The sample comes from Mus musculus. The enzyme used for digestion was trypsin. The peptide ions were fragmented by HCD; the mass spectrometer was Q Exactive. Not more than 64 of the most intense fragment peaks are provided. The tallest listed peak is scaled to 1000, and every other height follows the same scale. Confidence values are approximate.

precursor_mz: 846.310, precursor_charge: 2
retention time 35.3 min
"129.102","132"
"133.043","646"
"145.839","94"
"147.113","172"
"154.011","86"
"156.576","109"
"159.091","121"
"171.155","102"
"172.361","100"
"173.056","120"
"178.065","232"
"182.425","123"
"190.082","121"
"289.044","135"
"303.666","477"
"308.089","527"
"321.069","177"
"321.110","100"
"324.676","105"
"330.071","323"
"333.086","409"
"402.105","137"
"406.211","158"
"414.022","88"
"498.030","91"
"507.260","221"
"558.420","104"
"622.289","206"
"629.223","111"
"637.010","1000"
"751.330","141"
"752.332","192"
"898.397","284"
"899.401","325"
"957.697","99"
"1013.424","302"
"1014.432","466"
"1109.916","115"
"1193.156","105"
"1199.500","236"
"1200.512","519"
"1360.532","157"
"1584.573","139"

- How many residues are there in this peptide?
  Length: 13 residues.

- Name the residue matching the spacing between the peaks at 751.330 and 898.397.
  The residue matching the gap of 147.067 is phenylalanine (F), residue mass 147.068.

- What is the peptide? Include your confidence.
  * GDC[+57.0215]C[+57.0215]WDFEDTC[+57.0215]VK | 99%

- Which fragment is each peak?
  m/z 133.04: C(cam) immonium
m/z 333.09: b3+
m/z 899.40: y7+ isotope
m/z 1013.42: y8+
m/z 898.40: y7+
m/z 1199.50: y9+
m/z 507.26: y4+
m/z 622.29: y5+
m/z 147.11: y1+
m/z 406.21: y3+
m/z 751.33: y6+
m/z 129.10: y1-H2O+
m/z 159.09: W immonium
m/z 173.06: b2+

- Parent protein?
  Ectonucleotide pyrophosphatase/phosphodiesterase family member 3 (Enpp3, Q6DYE8), residues 79 to 91.

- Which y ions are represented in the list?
  y1, y3, y4, y5, y6, y7, y8 and y9.

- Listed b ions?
  b2 and b3.

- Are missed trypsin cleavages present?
  No.